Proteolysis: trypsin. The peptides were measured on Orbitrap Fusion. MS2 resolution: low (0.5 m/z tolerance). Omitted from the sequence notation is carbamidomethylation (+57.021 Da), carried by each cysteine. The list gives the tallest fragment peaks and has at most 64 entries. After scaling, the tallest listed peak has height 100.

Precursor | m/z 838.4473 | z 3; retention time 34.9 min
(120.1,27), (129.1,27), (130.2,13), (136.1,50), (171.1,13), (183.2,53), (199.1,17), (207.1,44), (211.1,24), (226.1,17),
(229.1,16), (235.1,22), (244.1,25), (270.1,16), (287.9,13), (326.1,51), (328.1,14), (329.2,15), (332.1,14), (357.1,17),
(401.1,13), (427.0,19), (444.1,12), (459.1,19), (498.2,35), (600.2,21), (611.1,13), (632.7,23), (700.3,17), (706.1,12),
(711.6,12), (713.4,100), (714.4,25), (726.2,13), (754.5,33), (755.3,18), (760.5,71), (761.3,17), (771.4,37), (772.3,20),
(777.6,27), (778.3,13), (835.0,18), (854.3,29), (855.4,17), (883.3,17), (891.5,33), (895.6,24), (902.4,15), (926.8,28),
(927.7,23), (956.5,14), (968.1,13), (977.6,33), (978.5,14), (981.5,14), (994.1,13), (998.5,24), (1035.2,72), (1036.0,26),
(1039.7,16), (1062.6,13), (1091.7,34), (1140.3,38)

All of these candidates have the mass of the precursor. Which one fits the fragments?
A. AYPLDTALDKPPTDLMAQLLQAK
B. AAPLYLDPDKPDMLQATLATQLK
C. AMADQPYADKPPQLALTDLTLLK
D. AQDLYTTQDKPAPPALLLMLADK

A: AYPLDTALDKPPTDLMAQLLQAK. How many b and y ions match? 15 for A, 6 for B, 5 for C and 2 for D.

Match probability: 0.99
Labelled peaks: 129.1 y1-H2O | 136.1 imm. Y | 207.1 a2 | 235.1 b2 | 328.1 y3-H2O | 329.2 y3-NH3 | 332.1 b3 | 459.1 y4 | 700.3 y6 | 713.4 y13++ | 760.5 y21+++ | 771.4 y7 | 772.3 y7 iso1 | 777.6 y14++ | 835.0 y15++ | 891.5 y16++ | 902.4 y8 | 977.6 y18++ | 998.5 y9-NH3 | 1035.2 y19++ | 1091.7 y20++ | 1140.3 y21++